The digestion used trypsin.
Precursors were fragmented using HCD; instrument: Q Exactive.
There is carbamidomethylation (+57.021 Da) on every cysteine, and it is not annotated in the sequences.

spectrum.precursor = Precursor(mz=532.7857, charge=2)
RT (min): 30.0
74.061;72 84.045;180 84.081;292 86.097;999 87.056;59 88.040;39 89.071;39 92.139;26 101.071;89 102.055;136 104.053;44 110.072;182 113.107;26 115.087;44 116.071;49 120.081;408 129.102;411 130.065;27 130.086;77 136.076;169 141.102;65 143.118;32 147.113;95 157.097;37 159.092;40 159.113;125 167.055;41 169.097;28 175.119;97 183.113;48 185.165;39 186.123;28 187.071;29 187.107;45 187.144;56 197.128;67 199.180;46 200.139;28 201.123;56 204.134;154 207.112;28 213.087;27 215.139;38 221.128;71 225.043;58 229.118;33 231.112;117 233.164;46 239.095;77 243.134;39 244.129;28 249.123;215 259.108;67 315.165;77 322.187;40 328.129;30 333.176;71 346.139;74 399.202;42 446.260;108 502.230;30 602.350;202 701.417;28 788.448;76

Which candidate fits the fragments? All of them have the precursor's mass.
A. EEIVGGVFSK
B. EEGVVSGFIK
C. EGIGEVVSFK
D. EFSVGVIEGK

It's D: EFSVGVIEGK. Matched b and y ions stand at 1 for A, 1 for B, 2 for C and 7 for D.

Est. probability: 0.99
Assigned peaks: 84.045 immonium E-H2O, 84.081 immonium K-NH3, 86.097 immonium L/I, 102.055 a1, 120.081 immonium F, 129.102 y1-H2O, 130.086 y1-NH3, 147.113 y1, 157.097 internal VG, 186.123 y2-H2O, 187.071 internal EG, 187.107 y2-NH3, 204.134 y2, 215.139 internal IE-CO, 243.134 internal IE, 244.129 internal SVG, 249.123 a2, 259.108 b2-H2O, 315.165 y3-H2O, 333.176 y3, 346.139 b3-H2O, 446.260 y4, 502.230 b5-H2O, 602.350 y6, 701.417 y7, 788.448 y8